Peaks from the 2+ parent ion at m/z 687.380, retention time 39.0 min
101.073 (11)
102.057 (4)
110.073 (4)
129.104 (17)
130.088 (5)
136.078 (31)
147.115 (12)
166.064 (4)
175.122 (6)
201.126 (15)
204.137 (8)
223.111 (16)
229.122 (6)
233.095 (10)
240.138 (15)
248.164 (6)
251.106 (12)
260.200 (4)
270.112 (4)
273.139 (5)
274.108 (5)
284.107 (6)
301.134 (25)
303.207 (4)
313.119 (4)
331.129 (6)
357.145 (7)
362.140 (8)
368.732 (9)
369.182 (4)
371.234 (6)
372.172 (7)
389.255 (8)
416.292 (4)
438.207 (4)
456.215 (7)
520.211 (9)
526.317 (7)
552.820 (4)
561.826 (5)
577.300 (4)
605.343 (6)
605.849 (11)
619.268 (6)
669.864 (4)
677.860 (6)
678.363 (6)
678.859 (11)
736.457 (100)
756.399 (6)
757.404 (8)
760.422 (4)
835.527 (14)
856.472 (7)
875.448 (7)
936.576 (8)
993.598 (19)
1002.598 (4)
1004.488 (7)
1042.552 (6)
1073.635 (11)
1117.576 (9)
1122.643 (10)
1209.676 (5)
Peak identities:
147.115 y1
204.137 y2
303.207 y3
416.292 y4
1002.598 y10
1073.635 y11
605.849 y12 2+
301.134 b2
372.172 b3
129.104 y1-H2O
130.088 y1-NH3
273.139 a2
274.108 int(TDG)
371.234 int(GTVI)
110.073 imm. H
136.078 imm. Y
Peptide: YHATDGTVILVGK (90%)
Share of listed intensity explained: 26%
Bonds covered: 7 of 12
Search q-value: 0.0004
Protein's organism: Carnobacterium divergens

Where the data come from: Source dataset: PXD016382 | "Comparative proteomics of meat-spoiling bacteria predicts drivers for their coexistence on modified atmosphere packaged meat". Conditions of this sample: material: bacterial cells; medium: meat simulation medium; time: exponential growth phase. Digestion enzyme: trypsin. Acquired on Q Exactive HF-X with HCD.